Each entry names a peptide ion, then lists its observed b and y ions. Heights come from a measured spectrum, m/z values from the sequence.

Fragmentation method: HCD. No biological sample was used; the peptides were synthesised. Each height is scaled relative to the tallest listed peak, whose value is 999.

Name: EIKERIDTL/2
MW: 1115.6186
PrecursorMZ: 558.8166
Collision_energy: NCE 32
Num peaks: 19
132.102 160 y1
233.150 230 y2
243.134 50 b2
328.690 20 b5^2
348.177 20 y3
371.229 20 b3
437.753 460 y7^2
442.745 80 b7^2
461.261 20 y4
493.269 220 b8^2
494.295 160 y8^2
617.362 250 y5
656.373 30 b5
746.404 619 y6
769.457 20 b6
874.499 999 y7
884.484 120 b7
985.531 70 b8
987.583 40 y8

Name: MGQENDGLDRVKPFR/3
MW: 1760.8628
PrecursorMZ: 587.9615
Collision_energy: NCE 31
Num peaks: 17
175.119 50 y1
189.069 70 b2
317.128 70 b3
401.756 70 y6^2
419.240 60 y3
446.170 20 b4
459.269 20 y7^2
515.811 20 y8^2
544.322 300 y9^2
547.335 10 y4
601.836 100 y10^2
658.857 320 y11^2
675.240 10 b6
723.378 519 y12^2
787.408 200 y13^2
802.505 10 y6
815.918 999 y14^2

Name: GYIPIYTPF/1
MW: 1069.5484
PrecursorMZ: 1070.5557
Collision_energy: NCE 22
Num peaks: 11
263.139 110 y2
334.176 40 b3
364.187 80 y3
431.229 70 b4
527.250 50 y4
544.313 80 b5
707.376 240 b6
737.387 689 y6
808.424 999 b7
850.471 40 y7
905.477 20 b8

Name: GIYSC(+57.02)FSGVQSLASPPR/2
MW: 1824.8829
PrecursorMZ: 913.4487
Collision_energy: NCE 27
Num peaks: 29
171.113 60 b2
175.119 80 y1
272.172 60 y2
334.176 130 b3
369.224 999 y3
421.208 70 b4
456.257 490 y4
527.294 310 y5
581.239 20 b5
640.378 120 y6
703.348 50 y13^2
727.410 290 y7
728.307 20 b6
746.864 10 y14^2
815.339 20 b7
828.396 80 y15^2
855.468 569 y8
954.537 120 y9
971.429 60 b9
1011.558 539 y10
1098.590 769 y11
1186.520 10 b11
1245.659 559 y12
1299.604 10 b12
1370.641 40 b13
1405.689 320 y13
1457.673 40 b14
1492.721 290 y14
1655.785 20 y15

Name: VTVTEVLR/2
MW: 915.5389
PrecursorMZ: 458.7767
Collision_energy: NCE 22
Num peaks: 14
175.119 40 y1
201.123 579 b2
288.203 30 y2
300.192 20 b3
309.184 10 y5^2
358.719 200 y6^2
387.271 70 y3
401.239 30 b4
409.243 70 y7^2
516.314 190 y4
530.282 10 b5
617.362 669 y5
716.430 999 y6
817.478 270 y7

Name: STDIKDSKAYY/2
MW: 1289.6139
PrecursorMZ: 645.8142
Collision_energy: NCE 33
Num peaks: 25
182.081 300 y1
189.087 320 b2
304.114 999 b3
345.145 599 y2
416.182 20 y3
417.198 150 b4
437.719 140 y7^2
438.227 80 b8^2
473.746 230 b9^2
494.261 200 y8^2
544.277 70 y4
545.293 30 b5
551.774 170 y9^2
555.277 280 b10^2
602.298 120 y10^2
631.309 160 y5
660.320 270 b6
746.336 290 y6
747.352 170 b7
874.430 549 y7
875.447 300 b8
946.484 350 b9
987.515 120 y8
1102.542 120 y9
1109.547 50 b10

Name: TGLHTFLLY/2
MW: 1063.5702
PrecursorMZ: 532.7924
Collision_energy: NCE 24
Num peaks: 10
182.081 949 y1
295.165 410 y2
385.713 90 b7^2
408.249 10 y3
409.219 20 b4
442.255 210 b8^2
510.267 20 b5
657.336 80 b6
770.420 869 b7
883.504 999 b8

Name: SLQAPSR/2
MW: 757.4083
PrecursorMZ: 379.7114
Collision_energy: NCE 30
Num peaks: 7
175.119 100 y1
201.123 180 b2
262.151 40 y2
329.182 60 b3
359.204 430 y3
430.241 649 y4
558.299 999 y5

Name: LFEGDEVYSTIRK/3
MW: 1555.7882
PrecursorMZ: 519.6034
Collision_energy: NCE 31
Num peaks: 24
147.113 180 y1
261.160 310 b2
302.692 30 y5^2
303.214 80 y2
384.224 100 y6^2
390.202 30 b3
416.298 70 y3
433.758 70 y7^2
498.280 100 y8^2
517.346 190 y4
555.793 70 y9^2
562.251 20 b5
584.304 519 y10^2
604.378 659 y5
648.825 999 y11^2
691.293 40 b6
722.359 619 y12^2
767.441 899 y6
790.362 30 b7
866.509 210 y7
995.552 80 y8
1110.579 20 y9
1167.600 110 y10
1296.643 20 y11

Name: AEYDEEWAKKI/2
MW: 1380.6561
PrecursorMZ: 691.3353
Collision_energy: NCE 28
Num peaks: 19
132.102 90 y1
201.087 999 b2
260.197 490 y2
388.292 210 y3
459.329 260 y4
479.177 90 b4
591.295 819 y9^2
608.220 80 b5
645.408 240 y5
655.817 260 y10^2
737.262 80 b6
774.451 130 y6
903.493 270 y7
923.342 90 b7
994.379 170 b8
1018.520 549 y8
1122.474 100 b9
1181.584 809 y9
1250.569 90 b10

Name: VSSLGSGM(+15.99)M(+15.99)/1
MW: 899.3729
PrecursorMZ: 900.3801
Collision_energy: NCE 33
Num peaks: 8
166.053 470 y1
274.140 80 b3
313.089 999 y2
370.110 679 y3
457.142 490 y4
514.164 689 y5
627.248 300 y6
714.280 130 y7